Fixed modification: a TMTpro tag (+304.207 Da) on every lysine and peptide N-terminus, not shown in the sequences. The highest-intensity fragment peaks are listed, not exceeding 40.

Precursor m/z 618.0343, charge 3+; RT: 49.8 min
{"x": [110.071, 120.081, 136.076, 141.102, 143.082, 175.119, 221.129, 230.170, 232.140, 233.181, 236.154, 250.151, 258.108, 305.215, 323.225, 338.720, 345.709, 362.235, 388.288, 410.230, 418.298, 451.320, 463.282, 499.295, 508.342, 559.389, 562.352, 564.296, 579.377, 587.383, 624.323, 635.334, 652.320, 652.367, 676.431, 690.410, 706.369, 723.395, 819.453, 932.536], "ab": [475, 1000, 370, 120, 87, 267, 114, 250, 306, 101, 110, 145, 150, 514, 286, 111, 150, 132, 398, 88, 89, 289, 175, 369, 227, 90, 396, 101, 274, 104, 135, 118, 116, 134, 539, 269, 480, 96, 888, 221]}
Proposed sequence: GTVQEIMIPAGK (0.99)
Mass error: +1.4 ppm
Matched intensity: 39%
Backbone bonds with an ion: 10 of 11
Protein: Far upstream element-binding protein 2 (KHSRP, Q92945)
Position in protein: 233-244
Protein's organism: Homo sapiens
Cleavage: one end was not made by the enzyme
Order taken from the database: M7-I8
Peaks accounted for: tag ion (305.22), y4 2+ (338.72), b1 (362.24), y1 (451.32), b2 (463.28), y2 (508.34), b3 (562.35), y3 (579.38), y4 (676.43), b4 (690.41), b5 (819.45), b6 (932.54)

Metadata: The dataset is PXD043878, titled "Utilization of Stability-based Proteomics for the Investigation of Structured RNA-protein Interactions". Sample source (organism): Homo sapiens. Recorded for this sample: strain: LNCaP; material: nuclear lysate. The protease here was trypsin. Recorded with HCD fragmentation (instrument: Orbitrap Exploris 480).